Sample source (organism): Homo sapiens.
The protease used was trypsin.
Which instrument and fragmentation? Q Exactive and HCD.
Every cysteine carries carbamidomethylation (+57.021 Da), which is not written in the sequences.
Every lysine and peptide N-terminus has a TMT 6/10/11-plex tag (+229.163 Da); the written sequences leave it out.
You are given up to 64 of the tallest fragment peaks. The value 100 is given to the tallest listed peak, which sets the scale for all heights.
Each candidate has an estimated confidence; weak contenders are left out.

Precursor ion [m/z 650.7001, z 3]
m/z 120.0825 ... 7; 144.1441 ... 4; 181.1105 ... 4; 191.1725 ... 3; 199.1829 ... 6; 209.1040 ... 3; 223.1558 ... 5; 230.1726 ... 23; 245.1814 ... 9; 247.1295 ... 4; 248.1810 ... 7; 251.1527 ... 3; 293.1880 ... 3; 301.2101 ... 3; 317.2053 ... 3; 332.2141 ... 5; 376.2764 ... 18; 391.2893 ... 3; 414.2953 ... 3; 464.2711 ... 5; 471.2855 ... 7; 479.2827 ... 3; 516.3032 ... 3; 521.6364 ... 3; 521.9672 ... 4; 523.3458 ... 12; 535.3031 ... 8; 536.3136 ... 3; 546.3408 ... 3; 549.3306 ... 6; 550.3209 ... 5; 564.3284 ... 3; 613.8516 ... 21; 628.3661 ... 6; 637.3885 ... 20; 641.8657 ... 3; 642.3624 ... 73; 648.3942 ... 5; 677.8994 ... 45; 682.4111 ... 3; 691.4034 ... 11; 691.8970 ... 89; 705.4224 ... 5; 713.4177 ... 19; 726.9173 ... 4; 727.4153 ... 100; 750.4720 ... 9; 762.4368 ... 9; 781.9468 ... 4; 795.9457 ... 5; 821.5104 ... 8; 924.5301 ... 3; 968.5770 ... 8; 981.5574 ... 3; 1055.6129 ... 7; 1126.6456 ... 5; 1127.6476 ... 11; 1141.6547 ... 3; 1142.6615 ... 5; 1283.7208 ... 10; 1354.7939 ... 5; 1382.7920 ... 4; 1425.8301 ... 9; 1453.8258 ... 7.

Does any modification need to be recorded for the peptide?
No modification to report.

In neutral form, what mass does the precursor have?
By the relation M = (m/z − 1.00728) × 3, M is 1949.078 Da.

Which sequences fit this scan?
ALERLEGVEGVAHIID
Match probability: 0.99

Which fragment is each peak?
b12++ = 727.42, b11++ = 691.90, b10++ = 642.36, intact tag = 230.17, b9++ = 613.85, b10 = 1283.72, a12 = 1425.83, b12 = 1453.83, b6++ = 471.29, b8++ = 549.33, HI-CO internal = 223.16, b13++ = 795.95, a11 = 1354.79, AH-CO internal = 181.11, b11 = 1382.79, y2 = 247.13, b7-NH3 = 981.56, AH internal = 209.10, HI internal = 251.15, b4-NH3 = 682.41, b1 = 301.21, b6-NH3 = 924.53, b2 = 414.30

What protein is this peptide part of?
Cytoplasmic dynein 1 heavy chain 1 (DYNC1H1, Q14204), residues 2240 to 2255.

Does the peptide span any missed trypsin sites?
1 left uncut: after R4.

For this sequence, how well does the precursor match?
Compared with the calculated m/z (650.7001), the error amounts to 0.0 ppm.

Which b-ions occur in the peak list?
b1, b2, b6, b8, b9, b10, b11, b12 and b13.